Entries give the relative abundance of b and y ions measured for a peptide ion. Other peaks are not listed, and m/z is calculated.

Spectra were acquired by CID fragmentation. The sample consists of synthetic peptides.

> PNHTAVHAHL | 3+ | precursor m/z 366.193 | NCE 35
132.102 16 y1
175.085 1 b3 2+
212.103 22 b2
225.608 10 b4 2+
239.132 37 y4 2+
261.127 16 b5 2+
269.161 15 y2
288.666 18 y5 2+
310.661 12 b6 2+
324.185 6 y6 2+
340.198 25 y3
349.162 14 b3
374.709 17 y7 2+
379.191 13 b7 2+
414.709 7 b8 2+
443.238 85 y8 2+
450.210 3 b4
477.257 38 y4
483.239 100 b9 2+
500.260 40 y9 2+
521.247 15 b5
576.325 19 y5
620.315 8 b6
647.362 6 y6
748.410 5 y7
828.411 3 b8

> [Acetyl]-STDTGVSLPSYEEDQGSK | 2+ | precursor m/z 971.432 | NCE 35
447.172 2 b4
504.194 7 b5
534.252 1 y5
603.262 20 b6
663.294 3 y6
690.294 5 b7
792.337 5 y7
798.873 2 y15 2+
803.378 3 b8
906.910 3 y17 2+
955.400 2 y8
1042.432 2 y9
1139.485 100 y10
1150.526 1 b11
1252.569 10 y11
1339.601 21 y12
1438.670 1 y13
1495.691 2 y14

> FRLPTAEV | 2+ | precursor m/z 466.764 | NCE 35
247.129 6 y2
304.177 8 b2
318.166 4 y3
343.703 3 b6 2+
393.229 2 y7 2+
408.224 100 b7 2+
417.261 9 b3
514.314 1 b4
516.266 6 y5
615.361 8 b5
629.350 8 y6
686.398 21 b6
785.452 1 y7
815.441 56 b7

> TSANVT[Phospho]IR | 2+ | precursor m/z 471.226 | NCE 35
175.119 14 y1
189.087 25 b2
260.124 6 b3
284.646 2 y4 2+
288.203 25 y2
341.668 3 y5 2+
374.167 13 b4
377.186 100 y6 2+
420.702 25 y7 2+
568.285 25 y4
654.249 3 b6
682.328 38 y5
753.365 72 y6
767.333 4 b7
840.398 3 y7

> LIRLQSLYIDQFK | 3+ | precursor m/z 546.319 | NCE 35
227.175 2 b2
294.181 2 y2
312.713 6 b5 2+
325.679 12 y5 2+
356.229 10 b6 2+
383.277 3 b3
407.211 42 y6 2+
412.771 32 b7 2+
422.240 5 y3
463.753 7 y7 2+
494.303 33 b8 2+
496.361 3 b4
507.269 5 y8 2+
537.267 46 y4
608.358 5 b10 2+
624.419 9 b5
650.351 73 y5
672.388 5 b11 2+
705.891 26 y11 2+
711.451 22 b6
745.922 2 b12 2+
762.433 4 y12 2+
813.414 100 y6
824.535 26 b7
926.498 3 y7
987.599 10 b8
1013.530 5 y8

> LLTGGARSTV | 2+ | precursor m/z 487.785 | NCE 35
227.175 29 b2
328.223 12 b3
374.701 26 y8 2+
385.245 3 b4
429.246 16 b9 2+
431.243 3 y9 2+
442.266 3 b5
462.267 6 y4
513.303 2 b6
533.304 4 y5
590.326 13 y6
647.347 25 y7
669.404 4 b7
748.395 100 y8
756.436 2 b8
857.484 4 b9
861.479 2 y9

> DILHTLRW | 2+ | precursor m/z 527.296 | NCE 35
205.097 3 y1
229.118 29 b2
342.202 7 b3
356.698 88 y5 2+
361.198 13 y2
413.240 100 y6 2+
425.251 78 b7 2+
469.782 29 y7 2+
474.282 29 y3
479.261 30 b4
575.330 100 y4
580.309 12 b5
693.393 3 b6
712.389 96 y5
825.473 35 y6
849.494 6 b7

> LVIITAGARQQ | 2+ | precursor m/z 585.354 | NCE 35
213.160 12 b2
275.135 8 y2
326.244 25 b3
422.735 4 y8 2+
431.236 31 y3
439.328 37 b4
448.290 2 b9 2+
479.277 24 y9 2+
502.273 22 y4
512.319 16 b10 2+
528.812 6 y10 2+
540.376 20 b5
559.295 100 y5
611.413 25 b6
630.332 43 y6
668.434 14 b7
731.379 67 y7
739.471 22 b8
844.464 29 y8
895.572 39 b9
957.548 18 y9
1023.631 25 b10

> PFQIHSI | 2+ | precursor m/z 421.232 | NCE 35
132.102 13 y1
219.134 34 y2
235.142 3 y4 2+
245.128 46 b2
299.171 3 y5 2+
312.169 35 b5 2+
355.685 100 b6 2+
356.193 75 y3
373.187 38 b3
469.277 22 y4
486.271 15 b4
597.336 69 y5
623.330 43 b5
710.362 18 b6
744.404 32 y6